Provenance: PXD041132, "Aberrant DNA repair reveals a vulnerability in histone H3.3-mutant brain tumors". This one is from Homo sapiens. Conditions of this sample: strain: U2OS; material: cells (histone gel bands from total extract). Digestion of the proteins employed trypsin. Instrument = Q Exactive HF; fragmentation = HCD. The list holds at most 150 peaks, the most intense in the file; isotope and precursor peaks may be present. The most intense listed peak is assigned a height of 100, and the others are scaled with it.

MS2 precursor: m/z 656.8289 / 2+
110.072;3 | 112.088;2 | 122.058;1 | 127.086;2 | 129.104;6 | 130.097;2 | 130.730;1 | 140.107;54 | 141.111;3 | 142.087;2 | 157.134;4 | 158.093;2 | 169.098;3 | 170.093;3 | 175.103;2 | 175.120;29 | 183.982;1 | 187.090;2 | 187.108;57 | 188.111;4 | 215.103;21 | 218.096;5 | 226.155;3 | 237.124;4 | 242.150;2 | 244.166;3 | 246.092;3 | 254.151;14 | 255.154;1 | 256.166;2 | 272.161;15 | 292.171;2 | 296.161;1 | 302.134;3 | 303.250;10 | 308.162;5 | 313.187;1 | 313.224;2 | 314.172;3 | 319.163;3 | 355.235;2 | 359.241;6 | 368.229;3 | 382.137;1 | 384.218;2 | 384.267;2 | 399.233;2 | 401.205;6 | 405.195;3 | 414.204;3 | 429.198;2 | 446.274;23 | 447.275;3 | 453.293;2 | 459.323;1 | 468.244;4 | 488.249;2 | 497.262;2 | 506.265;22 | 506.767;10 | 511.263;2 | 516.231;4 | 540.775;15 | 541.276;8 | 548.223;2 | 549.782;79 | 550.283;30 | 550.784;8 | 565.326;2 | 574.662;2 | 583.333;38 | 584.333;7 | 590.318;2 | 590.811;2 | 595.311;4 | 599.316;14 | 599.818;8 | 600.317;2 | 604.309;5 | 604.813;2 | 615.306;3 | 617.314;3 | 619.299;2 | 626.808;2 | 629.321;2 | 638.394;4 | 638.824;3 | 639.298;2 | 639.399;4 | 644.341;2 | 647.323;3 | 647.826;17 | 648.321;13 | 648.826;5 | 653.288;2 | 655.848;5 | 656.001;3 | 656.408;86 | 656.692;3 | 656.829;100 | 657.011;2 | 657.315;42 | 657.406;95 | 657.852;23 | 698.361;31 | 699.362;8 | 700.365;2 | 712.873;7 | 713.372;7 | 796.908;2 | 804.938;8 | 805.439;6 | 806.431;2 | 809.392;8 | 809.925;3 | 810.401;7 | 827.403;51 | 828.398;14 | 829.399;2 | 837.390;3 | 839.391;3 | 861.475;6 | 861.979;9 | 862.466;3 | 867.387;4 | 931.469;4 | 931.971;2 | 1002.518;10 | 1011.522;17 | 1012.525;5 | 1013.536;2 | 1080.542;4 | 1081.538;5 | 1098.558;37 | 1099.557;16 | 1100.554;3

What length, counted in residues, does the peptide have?
Its length is 10 residues.

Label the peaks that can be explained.
y1 (175.120), y2 (359.241), y3 (446.274), y4 (583.333), y5 (698.361), y6 (827.403), y6^2 (414.204), y7 (1011.522), y7^2 (506.265), y8 (1098.558), y8^2 (549.782), y9^2 (599.316), b2 (215.103), b3 (302.134), b5 (615.306), b7 (867.387), y1-NH3 (158.093), y4-H2O (565.326), y6-H2O (809.392), y6-H2O^2 (405.195), y7-H2O^2 (497.262), y8-H2O (1080.542), y8-NH3 (1081.538), y8-H2O^2 (540.775), b4-H2O (468.244), a2 (187.108), a7 (839.391), prec-H2O^2 (647.826), prec^2 (656.829), int SK(+56.03)-CO (244.166), int SK(+56.03)-H2O (254.151), int SK(+56.03) (272.161), int K(+56.03)E-H2O (296.161), int K(+56.03)E (314.172), int EDH (382.137), int SK(+56.03)E (401.205), int K(+56.03)ED (429.198), int SK(+56.03)ED (516.231), immonium H (110.072), immonium R-NH3 (112.088), a2 iso1 (188.111), int SK(+56.03)-H2O iso1 (255.154), y3 iso1 (447.275), y7^2 iso1 (506.767), y8-H2O^2 iso1 (541.276), y8^2 iso1 (550.283), y8^2 iso2 (550.784), y4 iso1 (584.333), y9^2 iso1 (599.818), y9^2 iso2 (600.317), y5 iso1 (699.362), y5 iso2 (700.365), y6-H2O iso1 (810.401), y7 iso1 (1012.525), y7 iso2 (1013.536), y8 iso1 (1099.557), y8 iso2 (1100.554)

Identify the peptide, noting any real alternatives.
DVSK(+56.03)EDHSK(+56.03)R (0.90)